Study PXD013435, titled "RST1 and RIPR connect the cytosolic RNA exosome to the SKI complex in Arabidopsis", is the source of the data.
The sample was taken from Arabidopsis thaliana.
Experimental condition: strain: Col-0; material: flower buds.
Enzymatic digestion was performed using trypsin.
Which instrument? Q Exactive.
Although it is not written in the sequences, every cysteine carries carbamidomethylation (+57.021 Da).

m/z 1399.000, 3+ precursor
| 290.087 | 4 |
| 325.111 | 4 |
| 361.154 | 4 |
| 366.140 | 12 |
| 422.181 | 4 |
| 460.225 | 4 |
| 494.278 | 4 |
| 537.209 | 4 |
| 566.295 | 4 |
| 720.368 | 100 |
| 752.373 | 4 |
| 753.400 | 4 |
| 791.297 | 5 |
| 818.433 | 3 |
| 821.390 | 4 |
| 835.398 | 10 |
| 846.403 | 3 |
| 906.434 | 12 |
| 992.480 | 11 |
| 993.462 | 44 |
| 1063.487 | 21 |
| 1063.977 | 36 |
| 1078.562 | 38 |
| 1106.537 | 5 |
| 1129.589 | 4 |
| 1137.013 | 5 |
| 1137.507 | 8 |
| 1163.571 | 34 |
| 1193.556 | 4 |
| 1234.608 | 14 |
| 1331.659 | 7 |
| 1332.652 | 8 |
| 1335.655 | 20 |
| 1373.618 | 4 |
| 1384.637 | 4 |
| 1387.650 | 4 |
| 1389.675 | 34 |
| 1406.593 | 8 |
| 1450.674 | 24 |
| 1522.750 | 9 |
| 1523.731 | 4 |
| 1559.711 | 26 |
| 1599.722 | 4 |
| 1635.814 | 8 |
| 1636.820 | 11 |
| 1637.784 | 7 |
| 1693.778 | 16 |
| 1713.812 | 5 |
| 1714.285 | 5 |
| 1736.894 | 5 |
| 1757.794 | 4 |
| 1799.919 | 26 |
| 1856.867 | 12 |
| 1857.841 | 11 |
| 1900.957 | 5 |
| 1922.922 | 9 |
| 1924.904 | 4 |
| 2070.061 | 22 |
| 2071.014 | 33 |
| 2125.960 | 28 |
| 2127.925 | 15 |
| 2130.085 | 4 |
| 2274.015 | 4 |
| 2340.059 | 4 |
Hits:
* VKYLGPFSGEPPSYLTGEFPGDYGWDTAGLSADPETFAR, 90%
Modifications: none | Chemical formula: C194H272N44O61 | Theoretical neutral mass: 4193.9535 Da | Measured neutral mass: 4193.978 Da | Residues the ladder does not order: V1-E10, P11-Y14, G17-E18, P20-D22, G24-W25, P34-E35, T36-R39
Labelled peaks: 494.278 y4, 720.368 y6, 818.433 b15²⁺, 835.398 y7, 906.434 y8, 993.462 y9, 1063.487 y20²⁺, 1078.562 b10, 1106.537 y10, 1137.013 y21²⁺, 1137.507 y21²⁺ 13C, 1163.571 y11, 1234.608 y12, 1335.655 y13, 1450.674 y14, 1522.750 b14, 1635.814 b15, 1636.820 b15 13C, 1693.778 y16, 1736.894 b16, 1856.867 y17, 1922.922 b18, 2070.061 b19, 2125.960 y20